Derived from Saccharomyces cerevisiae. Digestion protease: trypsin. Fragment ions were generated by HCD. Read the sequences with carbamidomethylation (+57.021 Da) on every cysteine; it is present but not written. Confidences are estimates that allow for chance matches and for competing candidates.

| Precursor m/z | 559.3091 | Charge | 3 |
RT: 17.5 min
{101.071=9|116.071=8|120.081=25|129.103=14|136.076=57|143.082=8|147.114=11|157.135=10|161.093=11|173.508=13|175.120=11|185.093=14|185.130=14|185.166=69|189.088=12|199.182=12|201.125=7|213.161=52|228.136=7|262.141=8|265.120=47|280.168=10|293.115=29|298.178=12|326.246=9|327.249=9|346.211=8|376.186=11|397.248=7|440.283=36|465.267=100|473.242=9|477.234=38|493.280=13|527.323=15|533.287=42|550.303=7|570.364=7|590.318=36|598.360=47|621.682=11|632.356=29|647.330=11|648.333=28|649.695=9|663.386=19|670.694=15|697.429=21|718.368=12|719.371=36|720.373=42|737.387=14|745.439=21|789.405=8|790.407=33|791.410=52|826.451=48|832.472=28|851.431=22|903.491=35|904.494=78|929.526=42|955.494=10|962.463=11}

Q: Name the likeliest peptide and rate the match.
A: KVAEVAVQNFITNDK (99%)

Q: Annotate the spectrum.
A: 147.114 y1, 262.141 y2, 376.186 y3, 477.234 y4, 590.318 y5, 737.387 y6, 851.431 y7, 527.323 b5, 598.360 b6, 697.429 b7, 129.103 y1-H2O, 719.371 y6-H2O, 962.463 y8-NH3, 570.364 a6, 101.071 Imm-Q, 120.081 Imm-F

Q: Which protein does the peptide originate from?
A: Eukaryotic peptide chain release factor subunit 1 (SUP45, P12385), residues 201 to 215.

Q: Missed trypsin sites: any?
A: 1 found, after K1.